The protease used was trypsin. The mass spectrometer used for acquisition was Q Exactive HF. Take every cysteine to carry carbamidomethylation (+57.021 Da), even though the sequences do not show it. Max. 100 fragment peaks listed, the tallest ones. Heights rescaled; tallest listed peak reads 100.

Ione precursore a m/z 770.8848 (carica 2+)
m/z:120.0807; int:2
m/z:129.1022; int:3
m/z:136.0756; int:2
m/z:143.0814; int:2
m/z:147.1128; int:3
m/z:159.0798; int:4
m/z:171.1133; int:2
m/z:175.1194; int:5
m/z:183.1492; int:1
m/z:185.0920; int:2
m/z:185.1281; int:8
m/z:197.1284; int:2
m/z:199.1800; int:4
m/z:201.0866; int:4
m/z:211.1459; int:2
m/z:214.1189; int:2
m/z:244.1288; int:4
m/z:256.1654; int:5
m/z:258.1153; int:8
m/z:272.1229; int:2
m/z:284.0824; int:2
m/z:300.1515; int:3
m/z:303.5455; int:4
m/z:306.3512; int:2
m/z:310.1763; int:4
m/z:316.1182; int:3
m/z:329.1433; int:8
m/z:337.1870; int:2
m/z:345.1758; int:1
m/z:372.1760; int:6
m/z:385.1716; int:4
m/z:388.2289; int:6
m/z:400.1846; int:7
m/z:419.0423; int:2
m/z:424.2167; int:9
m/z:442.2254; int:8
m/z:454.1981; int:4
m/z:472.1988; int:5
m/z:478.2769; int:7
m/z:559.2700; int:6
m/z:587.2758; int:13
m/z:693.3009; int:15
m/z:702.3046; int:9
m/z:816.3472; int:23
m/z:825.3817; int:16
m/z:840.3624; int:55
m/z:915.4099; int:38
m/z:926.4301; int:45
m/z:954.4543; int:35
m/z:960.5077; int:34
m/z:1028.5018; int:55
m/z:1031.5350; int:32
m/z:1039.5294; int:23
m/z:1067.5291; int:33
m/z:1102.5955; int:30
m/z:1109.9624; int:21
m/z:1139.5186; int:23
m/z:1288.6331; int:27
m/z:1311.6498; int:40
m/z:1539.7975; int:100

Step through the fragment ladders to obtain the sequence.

Precursor (2+) at m/z 770.8848: neutral mass 1539.755 Da.

Stepping through the y ions from the C-terminus, beginning from water plus a proton (19.018):
y1 147.1128: +128.0950 = K
y2 310.1763: +163.0635 = Y
y3 424.2167: +114.0404 = N
y4 587.2758: +163.0591 = Y
y5 702.3046: +115.0288 = D
y6 816.3472: +114.0426 = N
y7 915.4099: +99.0627 = V
y8 1028.5018: +113.0919 = L/I
Delta mass, final y ion to intact peptide (MH+): 512.26 = an open gap

b-ion series, N-terminus onward, starting at 1.007 (a proton):
b2 185.1281: +184.1208 = a gap that may be A + L/I (this step gives no order)
b3 256.1654: +71.0373 = A

Between the cleavages of b 256.1654 and y 1028.5018, by the precursor mass: 257.10 = a gap that may be A + W, or C(+57.02) + P, or E + Q (this step gives no order)

Combined: {184.1208}A{257.10}LVNDYNYK. These steps give only the mass of each gap. Leu and Ile weigh the same, so both are written L.

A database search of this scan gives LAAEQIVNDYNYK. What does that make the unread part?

The gap of 184.1208 is LA, calculated 184.121.
The gap of 257.10 is EQ, calculated 257.101.
Whole peptide: calculated 1539.757 Da, measured 1539.755.

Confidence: near certain, 99%
Fragment matches: {"y1 +K": 147.1128, "y2 +Y": 310.1763, "y3 +N": 424.2167, "y4 +Y": 587.2758, "y5 +D": 702.3046, "y6 +N": 816.3472, "y7 +V": 915.4099, "y8 +I": 1028.5018, "b2 +LA": 185.1281, "b3 +A": 256.1654, "y1-H2O": 129.1022, "y9-NH3": 1139.5186, "int. AAE": 272.1229, "int. AEQ": 329.1433, "int. AEQI": 442.2254, "imm(Y)": 136.0756}